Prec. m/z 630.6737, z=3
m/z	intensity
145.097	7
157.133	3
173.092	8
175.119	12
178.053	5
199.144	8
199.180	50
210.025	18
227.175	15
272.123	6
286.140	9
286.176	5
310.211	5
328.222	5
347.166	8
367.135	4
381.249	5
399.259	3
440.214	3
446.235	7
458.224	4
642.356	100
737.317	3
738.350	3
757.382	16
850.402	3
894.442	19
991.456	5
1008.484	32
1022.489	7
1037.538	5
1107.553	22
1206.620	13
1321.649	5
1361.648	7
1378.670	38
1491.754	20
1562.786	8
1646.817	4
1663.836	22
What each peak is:
m/z 175.119: y1 +R
m/z 347.166: y3 +GD
m/z 446.235: y4 +V
m/z 642.356: y6 +PV
m/z 757.382: y7 +D
m/z 894.442: y8 +H
m/z 1008.484: y9 +N
m/z 1107.553: y10 +V
m/z 1206.620: y11 +V
m/z 1321.649: y12 +D
m/z 1378.670: y13 +G
m/z 1491.754: y14 +I
m/z 1562.786: y15 +A
m/z 1663.836: y16 +T
m/z 227.175: b2 +LI
m/z 328.222: b3 +T
m/z 399.259: b4 +A
m/z 991.456: y9-NH3
m/z 1361.648: y13-NH3
m/z 1646.817: y16-NH3
m/z 310.211: b3-H2O
m/z 381.249: b4-H2O
m/z 199.180: a2
m/z 145.097: int TA-CO
m/z 173.092: int TA
m/z 199.144: int VV
m/z 272.123: int GDV
m/z 286.140: int IGD
m/z 286.176: int ITA
m/z 367.135: int NHD
Possible peptides:
#1 LITAIGDVVNHDPVVGDR | almost certain, 99%
Modifications: none | Elemental formula: C82H136N24O27 | Mass error: -0.7 ppm | Bonds covered: 14 of 17 | Protein: Glycogen phosphorylase, muscle form (PYGM, P00489)

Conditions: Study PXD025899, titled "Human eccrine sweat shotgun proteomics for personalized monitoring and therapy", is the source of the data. organism=Homo sapiens. The protease here was trypsin. Mass spectrometer used: Q Exactive Plus. The software merged each recognised isotope cluster into one peak at charge 1.